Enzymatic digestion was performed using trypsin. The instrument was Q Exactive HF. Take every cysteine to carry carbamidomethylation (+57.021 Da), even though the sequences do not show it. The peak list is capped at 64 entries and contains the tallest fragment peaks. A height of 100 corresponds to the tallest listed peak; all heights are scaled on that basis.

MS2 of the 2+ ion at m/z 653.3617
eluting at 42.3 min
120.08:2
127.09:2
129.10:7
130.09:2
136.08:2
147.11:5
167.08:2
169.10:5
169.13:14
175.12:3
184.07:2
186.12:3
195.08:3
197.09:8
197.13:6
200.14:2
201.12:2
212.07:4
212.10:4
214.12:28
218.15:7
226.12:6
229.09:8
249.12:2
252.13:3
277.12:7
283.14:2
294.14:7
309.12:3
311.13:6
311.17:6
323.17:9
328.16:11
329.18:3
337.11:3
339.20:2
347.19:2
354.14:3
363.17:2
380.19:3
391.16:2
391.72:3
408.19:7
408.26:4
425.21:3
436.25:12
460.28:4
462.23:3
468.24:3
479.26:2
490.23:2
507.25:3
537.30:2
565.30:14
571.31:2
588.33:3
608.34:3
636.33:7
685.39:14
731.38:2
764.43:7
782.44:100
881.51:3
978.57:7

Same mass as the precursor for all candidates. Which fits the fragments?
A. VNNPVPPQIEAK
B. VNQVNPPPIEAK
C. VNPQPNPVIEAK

Candidate A.

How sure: 99%
Fragment assignments: y1-H2O+ (129.10) | y1-NH3+ (130.09) | y1+ (147.11) | internal-PV-CO (169.13) | a2+ (186.12) | b2-NH3+ (197.09) | internal-PV (197.13) | y2-H2O+ (200.14) | y2-NH3+ (201.12) | internal-NP (212.10) | b2+ (214.12) | y2+ (218.15) | internal-PQ (226.12) | internal-NN (229.09) | b3-NH3+ (311.13) | internal-NPV (311.17) | internal-PPQ (323.17) | b3+ (328.16) | y3-H2O+ (329.18) | internal-PQI (339.20) | y3+ (347.19) | y7++ (391.72) | b4-NH3+ (408.19) | b4+ (425.21) | internal-PPQI (436.25) | y4+ (460.28) | internal-PQIE (468.24) | b5-NH3+ (507.25) | internal-PPQIE (565.30) | y5-NH3+ (571.31) | y5+ (588.33) | internal-PPQIEA (636.33) | y6+ (685.39) | y7-H2O+ (764.43) | y7+ (782.44) | y8+ (881.51) | y9+ (978.57)